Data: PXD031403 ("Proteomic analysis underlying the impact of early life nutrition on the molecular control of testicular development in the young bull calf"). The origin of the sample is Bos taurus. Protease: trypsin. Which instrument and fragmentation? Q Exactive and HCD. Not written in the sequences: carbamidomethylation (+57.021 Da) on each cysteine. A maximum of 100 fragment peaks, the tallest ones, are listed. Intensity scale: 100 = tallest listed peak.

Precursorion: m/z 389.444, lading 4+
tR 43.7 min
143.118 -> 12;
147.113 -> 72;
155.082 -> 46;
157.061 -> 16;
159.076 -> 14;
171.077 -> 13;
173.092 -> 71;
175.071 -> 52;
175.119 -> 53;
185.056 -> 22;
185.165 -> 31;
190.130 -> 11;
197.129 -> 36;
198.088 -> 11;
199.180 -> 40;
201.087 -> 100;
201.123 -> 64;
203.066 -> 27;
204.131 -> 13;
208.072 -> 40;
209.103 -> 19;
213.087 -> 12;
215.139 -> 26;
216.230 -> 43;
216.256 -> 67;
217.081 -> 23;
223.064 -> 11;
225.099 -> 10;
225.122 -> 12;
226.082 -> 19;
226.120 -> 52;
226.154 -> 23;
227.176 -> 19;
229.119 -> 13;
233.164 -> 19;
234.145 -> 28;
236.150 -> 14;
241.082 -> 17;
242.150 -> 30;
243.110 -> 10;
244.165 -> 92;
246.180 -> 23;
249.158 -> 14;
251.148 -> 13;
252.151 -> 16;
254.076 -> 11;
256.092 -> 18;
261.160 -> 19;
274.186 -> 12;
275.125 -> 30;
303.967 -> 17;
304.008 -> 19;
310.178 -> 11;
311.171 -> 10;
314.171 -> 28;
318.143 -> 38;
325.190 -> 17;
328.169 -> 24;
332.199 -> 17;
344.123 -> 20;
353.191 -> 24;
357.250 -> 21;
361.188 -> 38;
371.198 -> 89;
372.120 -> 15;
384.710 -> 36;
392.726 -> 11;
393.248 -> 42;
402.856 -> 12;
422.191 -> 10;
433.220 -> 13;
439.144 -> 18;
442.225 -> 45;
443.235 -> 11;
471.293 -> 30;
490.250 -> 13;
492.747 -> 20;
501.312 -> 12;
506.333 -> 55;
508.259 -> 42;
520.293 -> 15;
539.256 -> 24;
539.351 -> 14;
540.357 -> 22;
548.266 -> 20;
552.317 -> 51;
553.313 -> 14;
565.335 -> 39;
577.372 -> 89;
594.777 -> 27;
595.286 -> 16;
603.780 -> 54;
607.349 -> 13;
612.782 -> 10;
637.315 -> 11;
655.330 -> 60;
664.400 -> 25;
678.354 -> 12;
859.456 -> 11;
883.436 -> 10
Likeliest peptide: AELQETDLFHHSK, secure, 99%
Modified residues: none; Chemical formula: C68H103N19O23; Calculated monoisotopic mass: 1553.7474 Da; Intensity explained: 26%; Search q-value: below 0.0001; From protein: Procollagen-lysine,2-oxoglutarate 5-dioxygenase 1 (PLOD1, O77588); Organism: Bos taurus
Ions assigned:
* 147.11 = y1
* 173.09 = a2
* 201.09 = b2
* 234.15 = y2
* 314.17 = b3
* 328.17 = y5(2+)
* 353.19 = y3-H2O
* 371.20 = y3
* 384.71 = y6(2+)
* 422.19 = int(FHH)
* 433.22 = y7-H2O(2+)
* 442.23 = b4
* 490.25 = y4-H2O
* 492.75 = y8(2+)
* 508.26 = y4
* 548.27 = y9-H2O(2+)
* 612.78 = y10-NH3(2+)
* 637.32 = y5-H2O
* 655.33 = y5
* 883.44 = y7